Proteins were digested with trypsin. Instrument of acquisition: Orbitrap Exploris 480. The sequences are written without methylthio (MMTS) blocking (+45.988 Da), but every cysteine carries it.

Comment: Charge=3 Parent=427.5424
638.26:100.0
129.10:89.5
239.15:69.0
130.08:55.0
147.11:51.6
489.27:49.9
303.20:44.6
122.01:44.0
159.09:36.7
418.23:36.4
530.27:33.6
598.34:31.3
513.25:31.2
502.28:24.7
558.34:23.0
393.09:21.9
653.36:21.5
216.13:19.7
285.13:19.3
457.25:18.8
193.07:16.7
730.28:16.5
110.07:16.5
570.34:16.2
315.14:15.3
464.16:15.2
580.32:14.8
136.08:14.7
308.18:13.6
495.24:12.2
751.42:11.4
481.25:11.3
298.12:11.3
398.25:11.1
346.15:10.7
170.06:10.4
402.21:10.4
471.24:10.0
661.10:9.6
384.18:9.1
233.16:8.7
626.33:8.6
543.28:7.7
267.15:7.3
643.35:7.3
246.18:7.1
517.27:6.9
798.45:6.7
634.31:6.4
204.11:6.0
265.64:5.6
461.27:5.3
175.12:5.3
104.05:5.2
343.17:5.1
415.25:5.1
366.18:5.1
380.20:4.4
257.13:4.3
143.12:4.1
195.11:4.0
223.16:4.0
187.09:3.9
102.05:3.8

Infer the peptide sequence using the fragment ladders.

With a charge of 3+, the precursor at m/z 427.5424 amounts to 1279.605 Da as a neutral molecule.

y ions, from the C-terminus, starting at water plus a proton (19.018):
y1 147.11: +128.09 = K
y2 246.18: +99.07 = V
y3 303.20: +57.02 = G
y4 418.23: +115.03 = D
y5 489.27: +71.04 = A
y6 638.26: +148.99 = C(+45.99)
Difference between MH+ and the last y ion: 642.35 = residues left unassigned

Stepping through the b ions from the N-terminus, beginning from a proton (1.007):
b2 216.13: +215.12 = possibly K + S (order not shown)
b3 402.21: +186.08 = W
b4 530.27: +128.06 = Q
b5 643.35: +113.08 = L/I

Result: [215.12]WQLCADGVK, incomplete where a mass is shown. Mass does not tell L from I, so L stands for either.

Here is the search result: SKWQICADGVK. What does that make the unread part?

Gap 215.12 -> SK (215.127)
Peptide mass: 1279.605 Da (calculated).

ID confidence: 0.99
Matched peaks: 147.11 = y1, 216.13 = b2, 246.18 = y2, 265.64 = b4(2+), 303.20 = y3, 393.09 = internal CADG, 402.21 = b3, 418.23 = y4, 489.27 = y5, 502.28 = a4, 513.25 = b4-17, 530.27 = b4, 626.33 = b5-17, 638.26 = y6, 643.35 = b5